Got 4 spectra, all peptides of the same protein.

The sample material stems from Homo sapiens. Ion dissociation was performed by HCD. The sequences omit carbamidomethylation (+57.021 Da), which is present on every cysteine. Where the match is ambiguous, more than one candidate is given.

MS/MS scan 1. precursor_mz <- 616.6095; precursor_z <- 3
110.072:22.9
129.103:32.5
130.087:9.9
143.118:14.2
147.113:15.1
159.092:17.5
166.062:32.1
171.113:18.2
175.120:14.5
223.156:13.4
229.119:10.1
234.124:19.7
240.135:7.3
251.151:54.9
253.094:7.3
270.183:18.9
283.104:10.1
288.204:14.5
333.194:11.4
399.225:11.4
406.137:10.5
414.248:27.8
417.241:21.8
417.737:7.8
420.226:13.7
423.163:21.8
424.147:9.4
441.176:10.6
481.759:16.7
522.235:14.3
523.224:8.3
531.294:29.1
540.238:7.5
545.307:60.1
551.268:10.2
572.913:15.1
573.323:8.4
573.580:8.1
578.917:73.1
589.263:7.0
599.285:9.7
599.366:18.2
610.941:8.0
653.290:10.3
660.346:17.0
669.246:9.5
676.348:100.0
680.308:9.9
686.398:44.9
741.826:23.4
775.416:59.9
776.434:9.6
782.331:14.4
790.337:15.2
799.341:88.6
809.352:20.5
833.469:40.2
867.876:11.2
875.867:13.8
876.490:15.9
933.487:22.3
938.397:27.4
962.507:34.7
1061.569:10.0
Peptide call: IHN[Deamidated]GTEEKEEEMSWK
Chance of being right: 99%
Runners-up: none
Peaks accounted for: Imm-H (110.07) | y1-H2O+ (129.10) | y1-NH3+ (130.09) | y1+ (147.11) | Imm-W (159.09) | a2+ (223.16) | b2+ (251.15) | y2+ (333.19) | y3+ (420.23) | y4+ (551.27) | y14+++ (578.92) | y9-H2O++ (589.26) | precursor-NH3+++ (610.94) | b6+ (653.29) | y5+ (680.31) | y12++ (741.83) | b7+ (782.33) | y13-H2O++ (790.34) | y13++ (799.34) | y6+ (809.35) | y14++ (867.88) | y7+ (938.40)

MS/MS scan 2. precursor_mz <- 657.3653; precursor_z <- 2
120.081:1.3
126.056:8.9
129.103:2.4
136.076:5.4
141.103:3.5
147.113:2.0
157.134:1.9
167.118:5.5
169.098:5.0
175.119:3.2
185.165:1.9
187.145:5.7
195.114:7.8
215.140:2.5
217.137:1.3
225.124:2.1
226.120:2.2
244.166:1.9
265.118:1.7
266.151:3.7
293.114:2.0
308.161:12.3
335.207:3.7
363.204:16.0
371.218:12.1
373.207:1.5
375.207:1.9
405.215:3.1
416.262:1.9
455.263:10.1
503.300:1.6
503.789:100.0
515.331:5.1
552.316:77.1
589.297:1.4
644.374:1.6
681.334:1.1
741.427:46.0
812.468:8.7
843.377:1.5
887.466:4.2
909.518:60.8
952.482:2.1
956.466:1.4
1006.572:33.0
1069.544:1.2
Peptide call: [Gln->pyro-Glu]-QVPPPAPEVQIR
Chance of being right: 99%
Runners-up: none
Peaks accounted for: internal-PA-CO (141.10) | internal-PP-CO (167.12) | internal-PA (169.10) | y1+ (175.12) | internal-PP (195.11) | internal-PPA (266.15) | b3+ (308.16) | internal-PPPA (363.20) | y6++ (371.22) | b4+ (405.22) | y3+ (416.26) | y8++ (455.26) | y9++ (503.79) | y4+ (515.33) | y10++ (552.32) | internal-PPPAPE (589.30) | y5+ (644.37) | y6+ (741.43) | y7+ (812.47) | y8+ (909.52) | y9+ (1006.57)

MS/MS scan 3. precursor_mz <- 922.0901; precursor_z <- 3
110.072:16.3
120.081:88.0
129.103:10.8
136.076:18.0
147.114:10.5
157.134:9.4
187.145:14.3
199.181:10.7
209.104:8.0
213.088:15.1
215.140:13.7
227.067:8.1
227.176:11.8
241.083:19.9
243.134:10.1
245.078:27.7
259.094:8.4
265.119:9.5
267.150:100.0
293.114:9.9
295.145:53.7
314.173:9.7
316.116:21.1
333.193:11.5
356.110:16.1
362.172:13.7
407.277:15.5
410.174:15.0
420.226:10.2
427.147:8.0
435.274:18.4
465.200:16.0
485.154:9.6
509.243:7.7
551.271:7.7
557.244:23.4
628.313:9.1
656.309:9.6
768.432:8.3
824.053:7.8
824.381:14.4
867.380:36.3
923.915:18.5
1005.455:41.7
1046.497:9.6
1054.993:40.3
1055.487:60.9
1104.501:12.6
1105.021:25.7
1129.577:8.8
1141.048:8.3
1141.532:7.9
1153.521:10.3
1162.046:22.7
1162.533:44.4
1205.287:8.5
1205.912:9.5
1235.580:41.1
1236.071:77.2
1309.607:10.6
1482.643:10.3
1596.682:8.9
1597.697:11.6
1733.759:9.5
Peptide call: FFFDVVYIHNGTEEKEEEMSWK
Chance of being right: 99%
Runners-up: none
Peaks accounted for: Imm-H (110.07) | Imm-F (120.08) | y1-H2O+ (129.10) | Imm-Y (136.08) | y1+ (147.11) | internal-EE-H2O (241.08) | internal-EE (259.09) | a2+ (267.15) | b2+ (295.15) | internal-DVV (314.17) | y2+ (333.19) | internal-FDV (362.17) | internal-FFD (410.17) | y3+ (420.23) | internal-FFDV (509.24) | y4+ (551.27) | b4+ (557.24) | a5+ (628.31) | b5+ (656.31) | y20+++ (824.05) | y20+++ isotope (824.38) | y14++ (867.38) | y15++ (923.92) | y16++ (1005.46) | y17++ (1054.99) | y17++ isotope (1055.49) | y18++ (1104.50) | y19-NH3++ (1153.52) | y19++ (1162.05) | y20++ (1235.58) | y20++ isotope (1236.07) | b21++ (1309.61) | y12+ (1482.64) | y13+ (1596.68) | y13+ isotope (1597.70) | y14+ (1733.76)

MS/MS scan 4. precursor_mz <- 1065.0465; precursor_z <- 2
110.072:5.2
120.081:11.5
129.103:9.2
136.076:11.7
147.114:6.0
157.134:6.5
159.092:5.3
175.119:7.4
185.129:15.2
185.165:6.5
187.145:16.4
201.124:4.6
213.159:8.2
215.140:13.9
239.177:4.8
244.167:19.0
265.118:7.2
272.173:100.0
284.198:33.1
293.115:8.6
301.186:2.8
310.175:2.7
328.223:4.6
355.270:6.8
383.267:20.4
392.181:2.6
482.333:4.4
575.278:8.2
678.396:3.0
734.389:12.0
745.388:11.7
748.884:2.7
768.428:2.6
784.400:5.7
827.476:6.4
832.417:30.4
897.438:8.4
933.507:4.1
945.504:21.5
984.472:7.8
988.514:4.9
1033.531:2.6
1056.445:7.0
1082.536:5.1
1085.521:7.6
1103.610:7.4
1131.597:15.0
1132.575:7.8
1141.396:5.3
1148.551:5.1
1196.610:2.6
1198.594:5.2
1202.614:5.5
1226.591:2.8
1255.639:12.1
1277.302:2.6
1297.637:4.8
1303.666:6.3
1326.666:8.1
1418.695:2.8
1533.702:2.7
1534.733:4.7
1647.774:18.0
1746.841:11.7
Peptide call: ALVVVNDDTAWLSGLTSDPR
Chance of being right: 99%
Runners-up: none
Peaks accounted for: a2+ (157.13) | Imm-W (159.09) | y1+ (175.12) | b2+ (185.13) | internal-LV-CO (185.17) | internal-LT-CO (187.15) | internal-LS (201.12) | internal-LV (213.16) | internal-LT (215.14) | y2+ (272.17) | b3+ (284.20) | a4+ (355.27) | b4+ (383.27) | b5+ (482.33) | y5+ (575.28) | y7+ (745.39) | y8+ (832.42) | y9+ (945.50) | y11+ (1202.61) | y12+ (1303.67) | y13+ (1418.70) | y15+ (1647.77) | y16+ (1746.84)

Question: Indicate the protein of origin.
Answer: BRISC and BRCA1-A complex member 1 (BABAM1, Q9NWV8).

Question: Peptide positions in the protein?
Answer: QVPPPAPEVQIR (74-85), ALVVVNDDTAWLSGLTSDPR (145-164), FFFDVVYIHNGTEEKEEEMSWK (241-262), IHNGTEEKEEEMSWK (248-262).

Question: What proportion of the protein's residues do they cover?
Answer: 54 of 329 amino acid residues (16%).